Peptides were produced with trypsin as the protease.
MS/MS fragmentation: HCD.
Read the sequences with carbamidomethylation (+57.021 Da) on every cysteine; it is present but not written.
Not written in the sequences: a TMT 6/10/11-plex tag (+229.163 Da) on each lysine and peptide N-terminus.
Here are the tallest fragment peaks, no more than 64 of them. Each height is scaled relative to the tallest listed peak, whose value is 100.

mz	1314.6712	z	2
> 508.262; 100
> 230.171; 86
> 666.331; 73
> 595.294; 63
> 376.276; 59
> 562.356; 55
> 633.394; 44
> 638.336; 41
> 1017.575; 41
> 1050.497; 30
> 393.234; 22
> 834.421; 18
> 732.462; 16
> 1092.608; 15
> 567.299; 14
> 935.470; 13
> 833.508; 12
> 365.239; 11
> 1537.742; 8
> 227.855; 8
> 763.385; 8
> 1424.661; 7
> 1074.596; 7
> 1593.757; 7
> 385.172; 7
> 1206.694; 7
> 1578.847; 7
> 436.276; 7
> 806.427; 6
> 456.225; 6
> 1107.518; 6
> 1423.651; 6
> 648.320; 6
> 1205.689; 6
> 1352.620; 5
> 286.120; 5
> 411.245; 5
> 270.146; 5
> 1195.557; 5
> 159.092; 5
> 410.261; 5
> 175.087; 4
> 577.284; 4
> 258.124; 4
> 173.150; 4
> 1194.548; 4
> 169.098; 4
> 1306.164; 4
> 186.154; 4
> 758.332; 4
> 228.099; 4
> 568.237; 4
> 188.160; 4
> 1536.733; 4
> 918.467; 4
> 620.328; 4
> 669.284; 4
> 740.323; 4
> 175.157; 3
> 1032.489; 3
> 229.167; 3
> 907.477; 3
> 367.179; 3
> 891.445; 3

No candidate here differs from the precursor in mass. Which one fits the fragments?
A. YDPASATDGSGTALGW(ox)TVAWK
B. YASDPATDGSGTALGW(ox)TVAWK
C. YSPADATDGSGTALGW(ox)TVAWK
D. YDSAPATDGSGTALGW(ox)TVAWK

The answer is D.

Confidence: fairly high, 90%
Ion assignments:
376.276 y1
562.356 y2
633.394 y3
732.462 y4
833.508 y5
1092.608 y7
1205.689 y8
1578.847 y13
393.234 b1
508.262 b2
595.294 b3
666.331 b4
763.385 b5
834.421 b6
935.470 b7
1050.497 b8
1107.518 b9
1194.548 b10
1352.620 b12
1423.651 b13
1536.733 b14
1593.757 b15
1017.575 y6-H2O
1074.596 y7-H2O
577.284 b3-H2O
648.320 b4-H2O
1032.489 b8-H2O
365.239 a1
567.299 a3
638.336 a4
806.427 a6
907.477 a7
1306.164 parent-NH3^2
169.098 internal AP
258.124 internal AW
270.146 internal PAT
385.172 internal PATD
159.092 W immonium
230.171 cleaved tag
1195.557 b10 iso1
1206.694 y8 iso1
1424.661 b13 iso1